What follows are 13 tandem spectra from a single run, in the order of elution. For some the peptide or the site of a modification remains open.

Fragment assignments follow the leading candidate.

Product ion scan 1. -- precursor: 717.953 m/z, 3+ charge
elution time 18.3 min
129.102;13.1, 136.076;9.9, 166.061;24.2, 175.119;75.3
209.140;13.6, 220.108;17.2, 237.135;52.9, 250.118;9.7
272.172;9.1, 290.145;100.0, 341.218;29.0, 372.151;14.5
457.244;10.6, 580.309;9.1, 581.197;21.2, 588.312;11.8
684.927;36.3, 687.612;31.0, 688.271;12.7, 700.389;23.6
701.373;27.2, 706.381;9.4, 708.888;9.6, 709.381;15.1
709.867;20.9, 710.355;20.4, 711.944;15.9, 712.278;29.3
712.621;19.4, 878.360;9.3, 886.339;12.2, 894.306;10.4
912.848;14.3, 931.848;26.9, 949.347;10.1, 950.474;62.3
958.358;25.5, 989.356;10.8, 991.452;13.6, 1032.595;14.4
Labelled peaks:
* 175.12 = y1
* 209.14 = a2
* 237.14 = b2
* 290.15 = y2
* 581.20 = b9++
* 684.93 = y16+++
* 711.94 = precursor-H2O+++
* 712.28 = precursor-NH3+++
* 878.36 = y7
* 894.31 = y14++
* 931.85 = b15++
* 949.35 = y15-H2O++
* 958.36 = y15++
* 991.45 = y8
Match: VHKEC[+57.0215]C[+57.0215]HGDLLEC[+57.0215]ADDR with a calcium ion in place of two protons (+37.947 Da); the site is not settled, 0.40

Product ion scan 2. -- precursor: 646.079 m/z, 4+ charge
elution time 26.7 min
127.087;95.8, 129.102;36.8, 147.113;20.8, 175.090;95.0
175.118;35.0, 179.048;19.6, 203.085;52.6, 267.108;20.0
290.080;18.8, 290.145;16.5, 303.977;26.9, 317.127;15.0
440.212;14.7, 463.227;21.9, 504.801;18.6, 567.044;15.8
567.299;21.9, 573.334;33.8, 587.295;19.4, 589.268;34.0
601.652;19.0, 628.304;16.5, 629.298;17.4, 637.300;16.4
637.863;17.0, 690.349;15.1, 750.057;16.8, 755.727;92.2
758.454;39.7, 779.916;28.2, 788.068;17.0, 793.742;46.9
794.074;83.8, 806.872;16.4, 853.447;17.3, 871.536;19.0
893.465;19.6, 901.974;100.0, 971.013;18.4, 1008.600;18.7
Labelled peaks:
* 175.09 = a2
* 175.12 = y1
* 203.09 = b2
* 267.11 = internal EH
* 317.13 = b3
* 440.21 = internal NPVE
* 463.23 = internal PVEH
* 504.80 = y9++
* 567.04 = y21++++
* 567.30 = y21++++ 13C
* 573.33 = y5
* 601.65 = y17+++
* 690.35 = y19+++
* 755.73 = y21+++
* 758.45 = y7
* 779.92 = y15++
* 793.74 = y22+++
* 794.07 = y22+++ 13C
* 853.45 = y16++
* 871.54 = y8
* 893.47 = y17-NH3++
* 901.97 = y17++
* 1008.60 = y9
Match: AMNPVEHPFGGGNHQHIGKPSTIR, 0.90
Monoisotopic mass: 2580.2768 Da
Share of listed intensity explained: 67%
Bond coverage: 11 of 23
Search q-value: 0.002

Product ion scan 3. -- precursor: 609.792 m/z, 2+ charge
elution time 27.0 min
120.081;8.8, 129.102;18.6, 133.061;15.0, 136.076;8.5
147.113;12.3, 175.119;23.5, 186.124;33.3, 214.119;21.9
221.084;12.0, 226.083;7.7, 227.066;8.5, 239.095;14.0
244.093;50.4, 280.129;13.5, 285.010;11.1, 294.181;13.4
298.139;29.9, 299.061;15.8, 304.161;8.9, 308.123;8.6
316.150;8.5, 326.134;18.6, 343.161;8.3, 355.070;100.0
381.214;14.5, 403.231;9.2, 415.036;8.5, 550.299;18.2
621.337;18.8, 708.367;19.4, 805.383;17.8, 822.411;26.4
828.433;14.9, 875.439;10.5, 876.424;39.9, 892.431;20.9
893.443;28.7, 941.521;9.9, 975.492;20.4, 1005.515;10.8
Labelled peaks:
* 120.08 = imm. F
* 175.12 = y1
* 226.08 = b2-H2O
* 227.07 = b2-NH3
* 244.09 = b2
* 304.16 = y2
* 326.13 = b3-NH3
* 343.16 = b3
* 403.23 = y3
* 550.30 = y4
* 621.34 = y5
* 708.37 = y6
* 805.38 = y7
* 876.42 = y8
* 975.49 = y9
Match: DQVAN[-17.0265]SAFVER, 0.40

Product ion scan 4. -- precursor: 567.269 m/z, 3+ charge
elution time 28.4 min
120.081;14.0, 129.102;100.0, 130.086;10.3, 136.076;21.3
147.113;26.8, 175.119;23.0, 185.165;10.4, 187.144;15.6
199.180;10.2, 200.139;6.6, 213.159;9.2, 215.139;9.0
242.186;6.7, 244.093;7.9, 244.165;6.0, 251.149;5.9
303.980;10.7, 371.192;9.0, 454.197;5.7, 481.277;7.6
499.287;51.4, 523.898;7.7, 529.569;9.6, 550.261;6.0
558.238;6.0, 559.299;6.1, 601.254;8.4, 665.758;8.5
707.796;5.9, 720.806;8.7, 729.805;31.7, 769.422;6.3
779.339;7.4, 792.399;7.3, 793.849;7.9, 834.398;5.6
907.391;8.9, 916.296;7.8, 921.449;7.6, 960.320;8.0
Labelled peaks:
* 120.08 = imm. F
* 129.10 = y1-H2O
* 130.09 = y1-NH3
* 147.11 = y1
* 200.14 = y2-H2O
* 242.19 = b2
* 481.28 = b5-H2O
* 499.29 = b5
* 529.57 = y15+++
* 601.25 = b11++
* 720.81 = y14-H2O++
* 729.81 = y14++
* 793.85 = y15++
Match: LKGEATVSFDDPPSAK and a calcium ion in place of two protons (+37.947 Da), position not fixed by the fragments, 0.40

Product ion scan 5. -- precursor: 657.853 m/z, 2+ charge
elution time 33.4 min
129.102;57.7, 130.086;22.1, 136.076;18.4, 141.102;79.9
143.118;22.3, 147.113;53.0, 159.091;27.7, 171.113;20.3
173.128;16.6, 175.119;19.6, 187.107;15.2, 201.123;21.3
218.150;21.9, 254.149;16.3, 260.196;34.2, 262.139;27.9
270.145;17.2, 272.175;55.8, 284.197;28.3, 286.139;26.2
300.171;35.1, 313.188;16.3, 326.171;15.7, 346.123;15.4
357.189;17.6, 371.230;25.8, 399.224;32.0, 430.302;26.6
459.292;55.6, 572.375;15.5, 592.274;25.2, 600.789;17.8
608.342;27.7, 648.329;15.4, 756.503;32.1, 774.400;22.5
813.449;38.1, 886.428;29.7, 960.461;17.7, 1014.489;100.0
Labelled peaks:
* 129.10 = y1-H2O
* 130.09 = y1-NH3
* 143.12 = a2
* 147.11 = y1
* 171.11 = b2
* 201.12 = y2-NH3
* 218.15 = y2
* 284.20 = b3
* 774.40 = y8
* 960.46 = y10
Match: GILAADEST[-18.0106]GSIAK, 0.10 or GILAADE[-18.0106]STGSIAK, 0.10 or GILAADES[-18.0106]TGSIAK, 0.10 or GILAADESTGS[-18.0106]IAK, 0.10

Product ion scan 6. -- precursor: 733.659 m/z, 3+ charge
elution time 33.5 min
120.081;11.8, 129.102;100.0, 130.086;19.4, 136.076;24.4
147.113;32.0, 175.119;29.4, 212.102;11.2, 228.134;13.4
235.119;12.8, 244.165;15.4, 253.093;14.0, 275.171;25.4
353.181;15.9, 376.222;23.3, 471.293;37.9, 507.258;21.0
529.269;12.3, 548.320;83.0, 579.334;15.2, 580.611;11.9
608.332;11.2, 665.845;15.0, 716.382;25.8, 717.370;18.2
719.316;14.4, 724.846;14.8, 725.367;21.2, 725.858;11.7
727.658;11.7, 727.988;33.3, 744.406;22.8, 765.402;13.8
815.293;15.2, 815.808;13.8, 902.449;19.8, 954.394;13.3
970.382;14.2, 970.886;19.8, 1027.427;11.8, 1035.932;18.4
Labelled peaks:
* 129.10 = y1-H2O
* 130.09 = y1-NH3
* 136.08 = imm. Y
* 147.11 = y1
* 471.29 = y4
* 727.66 = precursor-H2O+++
* 727.99 = precursor-NH3+++
* 815.29 = b13++
* 954.39 = y16++
* 970.38 = b16++
* 970.89 = b16++ 13C
* 1027.43 = y17-NH3++
* 1035.93 = y17++
Match: KYEDIC[+57.0215]PSTHNMDVPNIK plus a calcium ion in place of two protons (+37.947 Da), site not determined, 0.40

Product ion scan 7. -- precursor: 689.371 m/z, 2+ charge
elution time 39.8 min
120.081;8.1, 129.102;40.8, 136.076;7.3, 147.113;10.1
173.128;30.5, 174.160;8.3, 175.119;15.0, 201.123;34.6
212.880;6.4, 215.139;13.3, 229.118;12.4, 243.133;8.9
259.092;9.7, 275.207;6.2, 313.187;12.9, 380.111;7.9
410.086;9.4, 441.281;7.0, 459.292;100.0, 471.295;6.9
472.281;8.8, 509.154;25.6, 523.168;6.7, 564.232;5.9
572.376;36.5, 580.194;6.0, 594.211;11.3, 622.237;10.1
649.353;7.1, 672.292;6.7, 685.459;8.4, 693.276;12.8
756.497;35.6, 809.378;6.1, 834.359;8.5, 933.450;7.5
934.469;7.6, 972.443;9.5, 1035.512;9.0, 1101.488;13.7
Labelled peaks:
* 129.10 = y1-H2O
* 147.11 = y1
* 215.14 = internal EI-CO
* 243.13 = internal EI
* 259.09 = internal EE
* 275.21 = y2
* 313.19 = internal PSK
* 380.11 = b3
* 410.09 = internal C[+47.9847]EE
* 441.28 = y4-H2O
* 459.29 = y4
* 509.15 = b4
* 523.17 = internal C[+47.9847]EEI
* 572.38 = y5
* 622.24 = b5
* 685.46 = y6
* 693.28 = b6
* 756.50 = y7
Match: VC[+47.9847]EEIAIIPSKK, 0.80

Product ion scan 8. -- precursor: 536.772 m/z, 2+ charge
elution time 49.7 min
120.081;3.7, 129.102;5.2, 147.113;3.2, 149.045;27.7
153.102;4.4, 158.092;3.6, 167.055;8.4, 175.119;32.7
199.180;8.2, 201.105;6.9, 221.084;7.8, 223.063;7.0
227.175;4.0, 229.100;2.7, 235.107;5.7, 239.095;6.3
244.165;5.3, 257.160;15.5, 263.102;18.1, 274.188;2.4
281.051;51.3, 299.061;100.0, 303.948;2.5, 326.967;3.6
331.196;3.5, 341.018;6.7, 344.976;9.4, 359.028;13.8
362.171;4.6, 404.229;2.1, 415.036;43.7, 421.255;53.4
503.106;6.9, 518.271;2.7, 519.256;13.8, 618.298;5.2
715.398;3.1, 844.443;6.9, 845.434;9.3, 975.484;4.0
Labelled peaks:
* 129.10 = y1-H2O
* 147.11 = y1
* 201.11 = a2
* 229.10 = b2
* 244.17 = y2
* 331.20 = y3
* 715.40 = y7
* 844.44 = y8
* 975.48 = y9
Match: PMEGVDISPK, 0.85
Monoisotopic mass: 1071.5270 Da
Share of listed intensity explained: 8%
Bond coverage: 6 of 9
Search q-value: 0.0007

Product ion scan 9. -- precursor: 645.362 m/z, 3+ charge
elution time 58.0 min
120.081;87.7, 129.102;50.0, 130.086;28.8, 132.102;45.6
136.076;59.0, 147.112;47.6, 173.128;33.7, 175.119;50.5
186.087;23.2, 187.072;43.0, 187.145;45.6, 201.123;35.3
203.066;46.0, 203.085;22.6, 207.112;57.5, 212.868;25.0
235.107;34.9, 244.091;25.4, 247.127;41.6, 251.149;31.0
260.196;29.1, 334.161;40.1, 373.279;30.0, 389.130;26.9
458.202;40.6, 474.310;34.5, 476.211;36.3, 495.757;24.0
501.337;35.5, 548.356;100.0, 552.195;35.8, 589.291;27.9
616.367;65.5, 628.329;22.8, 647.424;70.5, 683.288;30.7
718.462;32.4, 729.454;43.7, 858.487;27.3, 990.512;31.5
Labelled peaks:
* 129.10 = y1-H2O
* 130.09 = y1-NH3
* 147.11 = y1
* 187.15 = y3++
* 251.15 = b2
* 260.20 = y2
* 373.28 = y3
* 501.34 = y4
* 548.36 = b5
* 616.37 = y5
* 647.42 = b6
* 718.46 = b7
* 729.45 = y6
* 858.49 = y7
Match: HILLAVANDEELN[+0.9840]QLLK, 0.98
Monoisotopic mass: 1933.0520 Da
Share of listed intensity explained: 39%
Bond coverage: 11 of 16
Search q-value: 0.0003

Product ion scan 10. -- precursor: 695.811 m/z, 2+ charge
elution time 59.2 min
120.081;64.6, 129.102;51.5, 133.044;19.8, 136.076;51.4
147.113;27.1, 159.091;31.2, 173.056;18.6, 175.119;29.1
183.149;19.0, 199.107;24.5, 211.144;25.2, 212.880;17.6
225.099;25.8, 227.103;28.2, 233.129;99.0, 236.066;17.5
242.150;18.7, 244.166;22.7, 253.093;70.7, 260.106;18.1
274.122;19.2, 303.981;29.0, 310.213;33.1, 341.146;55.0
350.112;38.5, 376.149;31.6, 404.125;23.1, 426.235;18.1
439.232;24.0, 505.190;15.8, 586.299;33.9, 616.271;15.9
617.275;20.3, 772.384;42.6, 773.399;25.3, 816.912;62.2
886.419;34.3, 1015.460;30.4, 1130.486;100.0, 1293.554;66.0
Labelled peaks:
* 120.08 = imm. F
* 136.08 = imm. Y
* 159.09 = imm. W
* 175.12 = y1
* 233.13 = a2
* 376.15 = b3
* 439.23 = y3
* 505.19 = b4
* 586.30 = y4
* 772.38 = y5
* 886.42 = y6
* 1015.46 = y7
* 1130.49 = y8
* 1293.55 = y9
Match: PYDENWFYTR, 0.99
Monoisotopic mass: 1389.5990 Da
Share of listed intensity explained: 47%
Bond coverage: 8 of 9
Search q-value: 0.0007

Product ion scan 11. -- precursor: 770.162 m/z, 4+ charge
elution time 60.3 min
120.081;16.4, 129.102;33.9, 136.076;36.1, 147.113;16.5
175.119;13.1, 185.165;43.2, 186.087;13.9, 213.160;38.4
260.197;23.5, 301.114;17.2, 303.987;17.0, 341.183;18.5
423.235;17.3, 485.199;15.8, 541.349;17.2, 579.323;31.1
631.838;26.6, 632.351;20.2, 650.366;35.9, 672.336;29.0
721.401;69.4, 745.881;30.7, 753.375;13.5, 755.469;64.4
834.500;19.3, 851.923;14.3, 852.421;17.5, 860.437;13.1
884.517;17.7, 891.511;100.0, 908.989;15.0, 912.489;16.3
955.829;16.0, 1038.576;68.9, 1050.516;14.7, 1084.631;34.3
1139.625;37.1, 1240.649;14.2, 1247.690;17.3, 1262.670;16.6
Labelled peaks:
* 129.10 = y1-H2O
* 136.08 = imm. Y
* 147.11 = y1
* 185.17 = a2
* 213.16 = b2
* 260.20 = y2
* 341.18 = internal PDK
* 631.84 = b12++
* 745.88 = b14++
* 755.47 = y7
* 851.92 = b16++
* 852.42 = b16++ 13C
* 884.52 = y8
* 955.83 = y26+++
* 1084.63 = y10
* 1247.69 = y11
* 1262.67 = b12
Match: VLMSHLGRPDGVPMPDKYSLEPVAVELK, 0.90
Monoisotopic mass: 3076.6089 Da
Share of listed intensity explained: 43%
Bond coverage: 10 of 27
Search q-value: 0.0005

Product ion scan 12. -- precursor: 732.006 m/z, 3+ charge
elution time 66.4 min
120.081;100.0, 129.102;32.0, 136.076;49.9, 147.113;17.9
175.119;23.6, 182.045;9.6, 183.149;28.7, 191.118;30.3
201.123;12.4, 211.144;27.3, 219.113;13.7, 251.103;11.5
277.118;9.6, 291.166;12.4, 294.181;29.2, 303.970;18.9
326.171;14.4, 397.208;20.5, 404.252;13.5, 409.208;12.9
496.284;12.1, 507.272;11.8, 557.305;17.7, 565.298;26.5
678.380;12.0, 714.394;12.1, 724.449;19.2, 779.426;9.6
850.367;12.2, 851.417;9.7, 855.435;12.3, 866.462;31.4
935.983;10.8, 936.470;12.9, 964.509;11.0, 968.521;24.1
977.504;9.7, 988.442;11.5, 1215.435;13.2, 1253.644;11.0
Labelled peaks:
* 120.08 = imm. F
* 129.10 = y1-H2O
* 136.08 = imm. Y
* 147.11 = y1
* 191.12 = a2
* 201.12 = internal IS
* 219.11 = b2
* 251.10 = internal SY
* 294.18 = y2
* 409.21 = y3
* 565.30 = y5
* 678.38 = y6
* 779.43 = y7
* 866.46 = y8
* 988.44 = y17++
* 1215.44 = b10
Match: FADDTYTESYISTIGVDFK with a sodium ion in place of a proton (+21.982 Da) (unlocalised), 0.90

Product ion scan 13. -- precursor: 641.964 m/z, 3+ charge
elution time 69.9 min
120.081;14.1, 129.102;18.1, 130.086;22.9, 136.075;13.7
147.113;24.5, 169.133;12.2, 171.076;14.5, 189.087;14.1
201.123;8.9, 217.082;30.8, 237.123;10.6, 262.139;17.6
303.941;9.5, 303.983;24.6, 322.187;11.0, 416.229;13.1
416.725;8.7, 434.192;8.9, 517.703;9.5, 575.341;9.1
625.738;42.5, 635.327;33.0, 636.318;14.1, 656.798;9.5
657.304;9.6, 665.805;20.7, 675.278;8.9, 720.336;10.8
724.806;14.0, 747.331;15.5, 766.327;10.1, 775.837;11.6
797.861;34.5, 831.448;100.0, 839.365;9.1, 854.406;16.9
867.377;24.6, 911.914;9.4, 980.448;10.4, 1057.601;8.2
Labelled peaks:
* 120.08 = imm. F
* 129.10 = y1-H2O
* 130.09 = y1-NH3
* 136.08 = imm. Y
* 147.11 = y1
* 189.09 = a2
* 217.08 = b2
* 262.14 = y2
* 575.34 = y5
* 656.80 = y12-H2O++
* 657.30 = y12-H2O++ 13C
* 665.81 = y12++
* 747.33 = y13++
* 797.86 = y14++
* 854.41 = y15++
* 911.91 = y16++
Match: TDITYPAGFMDVISIDK plus a calcium ion in place of two protons (+37.947 Da), site not determined, 0.90

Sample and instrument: The sample analysed here came from Homo sapiens. The proteins had been digested by trypsin. Setup: Q Exactive HF, HCD.